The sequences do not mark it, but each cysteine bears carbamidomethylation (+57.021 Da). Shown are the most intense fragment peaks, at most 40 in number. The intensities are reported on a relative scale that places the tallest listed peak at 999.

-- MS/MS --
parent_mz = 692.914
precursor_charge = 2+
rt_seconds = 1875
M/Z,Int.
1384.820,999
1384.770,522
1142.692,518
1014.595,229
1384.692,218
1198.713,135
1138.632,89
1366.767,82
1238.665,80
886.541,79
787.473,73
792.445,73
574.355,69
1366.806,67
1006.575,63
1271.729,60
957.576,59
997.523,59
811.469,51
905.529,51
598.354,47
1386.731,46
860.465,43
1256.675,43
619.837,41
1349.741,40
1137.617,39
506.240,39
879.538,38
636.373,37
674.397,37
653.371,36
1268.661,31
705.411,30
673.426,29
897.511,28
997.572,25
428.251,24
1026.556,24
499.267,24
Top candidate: LEKGAVNVSQLVK [99%]
Modified residues: none | Molecular formula: C61H109N17O19 | Backbone bonds with an ion: 9 of 12 | Observed mass: 1383.813 Da
Annotated peaks: b4 at 428.251 | y5 at 574.355 | b6 at 598.354 | y12++ at 636.373 | y6 at 673.426 | y7 at 787.473 | b8 at 811.469 | y8 at 886.541 | y9 at 957.576 | y10-NH3 at 997.572 | y10 at 1014.595 | b10 at 1026.556 | y11 at 1142.692 | y12 at 1271.729 | p at 1384.820
Likely co-fragmented peptide: DMMTISSKETLK (2+), giving y6 at 705.411 | y7 at 792.445 | y8 at 905.529 | y9 at 1006.575 | y10 at 1137.617 | y11 at 1268.661

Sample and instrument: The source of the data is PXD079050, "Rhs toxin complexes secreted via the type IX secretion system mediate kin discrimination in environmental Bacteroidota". The sample comes from Chryseobacterium nematophagum. Sample details: material: culture supernatant (secreted proteins); genotype: wild type; time: overnight culture; extract: TCA precipitation. Proteins were digested with trypsin. Acquired on timsTOF HT.